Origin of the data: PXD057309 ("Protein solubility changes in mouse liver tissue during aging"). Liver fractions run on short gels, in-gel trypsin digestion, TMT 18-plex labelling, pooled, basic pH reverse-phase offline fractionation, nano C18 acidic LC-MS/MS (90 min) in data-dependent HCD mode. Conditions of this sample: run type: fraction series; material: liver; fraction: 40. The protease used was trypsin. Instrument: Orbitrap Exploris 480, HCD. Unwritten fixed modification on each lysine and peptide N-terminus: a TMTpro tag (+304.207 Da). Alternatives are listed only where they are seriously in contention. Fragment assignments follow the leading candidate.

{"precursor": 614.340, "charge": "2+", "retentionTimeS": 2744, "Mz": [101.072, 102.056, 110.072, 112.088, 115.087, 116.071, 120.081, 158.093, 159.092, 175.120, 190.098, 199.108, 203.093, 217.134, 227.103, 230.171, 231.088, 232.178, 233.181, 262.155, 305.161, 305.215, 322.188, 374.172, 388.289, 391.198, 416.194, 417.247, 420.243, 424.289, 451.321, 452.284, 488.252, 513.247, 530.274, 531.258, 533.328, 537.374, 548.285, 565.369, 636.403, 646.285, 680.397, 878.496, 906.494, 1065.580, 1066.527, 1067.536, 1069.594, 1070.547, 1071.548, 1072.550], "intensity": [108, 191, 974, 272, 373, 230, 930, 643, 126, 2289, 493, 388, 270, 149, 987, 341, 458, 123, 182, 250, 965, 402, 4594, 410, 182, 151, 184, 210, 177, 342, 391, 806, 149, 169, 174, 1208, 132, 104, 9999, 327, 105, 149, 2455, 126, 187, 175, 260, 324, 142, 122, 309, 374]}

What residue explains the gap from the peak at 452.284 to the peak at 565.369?
Gap 113.085: leucine or isoleucine (L/I), residue mass 113.084.

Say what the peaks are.
102.056 (immonium E), 112.088 (immonium R-NH3), 120.081 (immonium F), 158.093 (y1-NH3), 175.120 (y1), 199.108 (int PE-CO), 227.103 (int PE), 305.161 (y2-NH3), 305.215 (tag ion), 322.188 (y2), 374.172 (int PEF), 424.289 (a1), 452.284 (b1), 530.274 (y4-H2O), 531.258 (y4-NH3), 537.374 (a2), 548.285 (y4), 565.369 (b2), 646.285 (y5-NH3), 680.397 (b3), 878.496 (a5), 906.494 (b5)

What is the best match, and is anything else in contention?
FLDPEFR (98%)

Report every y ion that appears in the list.
y1, y2 and y4.

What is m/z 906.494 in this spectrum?
Ion b5 is the peak at m/z 906.494: the first 5 residues (FLDPE), charge 1+.

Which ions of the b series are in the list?
b1, b2, b3 and b5.